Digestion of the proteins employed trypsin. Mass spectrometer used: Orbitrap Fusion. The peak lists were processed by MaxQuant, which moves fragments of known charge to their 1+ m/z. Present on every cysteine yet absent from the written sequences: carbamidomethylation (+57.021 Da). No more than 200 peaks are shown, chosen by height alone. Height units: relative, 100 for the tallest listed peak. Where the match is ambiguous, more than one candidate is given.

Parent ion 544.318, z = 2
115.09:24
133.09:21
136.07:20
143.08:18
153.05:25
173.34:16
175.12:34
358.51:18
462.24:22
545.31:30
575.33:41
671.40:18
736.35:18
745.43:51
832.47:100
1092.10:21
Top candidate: AALSGLLGMVR (near certain, 99%)
Chemical formula: C47H86N14O13S | Theoretical neutral mass: 1086.6219 Da | Bonds covered: 6 of 10 | Observed mass: 1086.621 Da | Order taken from the database: G5-L6, G8-V10
Peak identities: 115.09 = a2, 143.08 = b2, 175.12 = y1, 462.24 = y4, 575.33 = y5, 671.40 = y6-NH3, 745.43 = y7, 832.47 = y8